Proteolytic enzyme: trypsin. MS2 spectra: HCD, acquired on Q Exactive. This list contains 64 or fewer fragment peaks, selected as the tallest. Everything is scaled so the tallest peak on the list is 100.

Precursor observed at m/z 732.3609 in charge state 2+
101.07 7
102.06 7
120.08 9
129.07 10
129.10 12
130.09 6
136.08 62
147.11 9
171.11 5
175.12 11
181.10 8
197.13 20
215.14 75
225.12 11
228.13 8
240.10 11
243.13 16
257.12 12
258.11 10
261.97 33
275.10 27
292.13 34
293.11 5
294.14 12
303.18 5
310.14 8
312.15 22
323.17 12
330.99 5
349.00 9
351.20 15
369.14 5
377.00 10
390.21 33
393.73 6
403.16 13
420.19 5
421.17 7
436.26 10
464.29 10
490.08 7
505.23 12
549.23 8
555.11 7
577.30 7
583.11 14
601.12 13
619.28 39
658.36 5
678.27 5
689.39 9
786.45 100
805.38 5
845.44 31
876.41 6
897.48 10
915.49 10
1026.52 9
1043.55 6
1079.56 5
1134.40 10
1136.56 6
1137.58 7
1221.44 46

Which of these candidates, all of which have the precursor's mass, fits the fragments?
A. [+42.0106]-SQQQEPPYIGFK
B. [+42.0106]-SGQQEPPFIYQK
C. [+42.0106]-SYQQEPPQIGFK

Answer: C

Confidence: 99%
Peak identities: y7 = 786.45, imm Y = 136.08, b2-H2O = 275.10, y3 = 351.20, b3-H2O = 403.16, y1-H2O = 129.10, int. PPQ = 323.17, y8 = 915.49, y8-H2O = 897.48, int. PPQI = 436.26, y4 = 464.29, y9-NH3 = 1026.52, y1 = 147.11, y6 = 689.39, imm F = 120.08, b4 = 549.23, b3 = 421.17, a1 = 102.06, imm Q = 101.07, y10-H2O²⁺ = 577.30, y1-NH3 = 130.09, y9 = 1043.55, y7²⁺ = 393.73, b2 = 293.11, int. YQQ = 420.19, b5 = 678.27